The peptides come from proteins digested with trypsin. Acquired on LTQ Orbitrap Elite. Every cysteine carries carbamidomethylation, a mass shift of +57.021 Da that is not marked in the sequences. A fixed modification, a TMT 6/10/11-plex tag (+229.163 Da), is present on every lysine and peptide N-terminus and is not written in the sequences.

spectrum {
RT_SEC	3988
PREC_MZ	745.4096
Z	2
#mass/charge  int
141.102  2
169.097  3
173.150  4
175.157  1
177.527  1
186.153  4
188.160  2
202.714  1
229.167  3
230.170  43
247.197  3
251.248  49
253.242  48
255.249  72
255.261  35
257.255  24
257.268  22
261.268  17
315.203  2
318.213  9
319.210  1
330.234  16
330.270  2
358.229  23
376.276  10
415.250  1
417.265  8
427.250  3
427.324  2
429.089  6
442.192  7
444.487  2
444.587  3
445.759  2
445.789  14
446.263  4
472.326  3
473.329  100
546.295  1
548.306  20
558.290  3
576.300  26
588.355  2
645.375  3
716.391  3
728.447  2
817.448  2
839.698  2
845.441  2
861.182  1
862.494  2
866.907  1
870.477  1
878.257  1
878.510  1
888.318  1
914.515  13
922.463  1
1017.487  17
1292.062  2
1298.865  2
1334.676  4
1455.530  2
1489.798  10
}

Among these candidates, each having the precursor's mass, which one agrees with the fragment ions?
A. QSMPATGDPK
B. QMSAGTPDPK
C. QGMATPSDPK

Which one? A, QSMPATGDPK. b and y ion matches: 9 for A, 7 for B and 7 for C.

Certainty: very strong
Peaks accounted for:
230.170: cleaved tag
330.234: a1+
358.229: b1+
376.276: y1+
417.265: a2+
427.250: b2-H2O+
442.192: PATGD internal
473.329: y2+
548.306: a3+
558.290: b3-H2O+
576.300: b3+
588.355: y3+
645.375: y4+
817.448: a6+
845.441: b6+
914.515: y7+
1017.487: b8+